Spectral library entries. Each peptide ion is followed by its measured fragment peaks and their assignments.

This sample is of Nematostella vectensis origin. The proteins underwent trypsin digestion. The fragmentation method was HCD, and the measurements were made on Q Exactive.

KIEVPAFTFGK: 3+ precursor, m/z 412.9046
86.097 406 immonium L/I
97.935 19
101.071 137
101.108 17 a1
102.055 34 immonium E
103.055 24
104.053 31
106.050 17
110.071 27
118.086 20
120.066 82
120.081 999 immonium F
129.066 16
129.102 202 y1-H2O
130.050 23
130.065 25
130.086 50 y1-NH3
136.076 344
141.102 26 int PA-CO
147.113 71 y1
150.058 17
159.092 33
169.097 46 int PA
171.113 19
175.119 20
176.107 32 y3 2+
182.081 21
183.113 20
183.149 133
184.073 22
185.165 16
186.124 53 y2-H2O
187.107 23 y2-NH3
187.144 33
193.097 597
197.129 16 int VP
197.165 18
199.108 120
201.123 29
204.134 199 y2
209.093 29
211.144 137
213.123 16
215.140 19 int IE-CO
217.118 373
217.134 16
221.092 124
221.128 71 int FT-CO
226.628 15 y4 2+
227.103 16
231.113 17 int FT-H2O
233.165 182
242.150 31
242.186 20 b2
243.133 24 int IE
249.123 41 int FT
251.151 21
261.160 85
262.150 31
282.181 67
284.178 15 b5 2+
294.163 23
300.159 15 y5 2+
300.191 19
309.155 17
310.140 25
312.190 10
316.166 17 int PAF
323.139 45
327.167 83 y6-NH3 2+
328.150 19
342.204 18 int IEV
345.178 18
349.151 21
351.202 160 y3
353.216 19 b3-H2O
368.161 119
371.232 39 b3
375.202 26 y7-H2O 2+
384.207 42 y7 2+
389.217 97
391.195 37
424.291 19
442.303 41 a4
452.248 141 y4
462.236 16
470.297 303 b4
481.245 22
493.298 24
538.259 44
581.310 30 y5-H2O
587.295 72
592.370 23
593.368 28
599.319 129 y5
638.388 65 b6
652.348 18 y6-H2O
670.354 52 y6
763.405 18
ID confidence: confident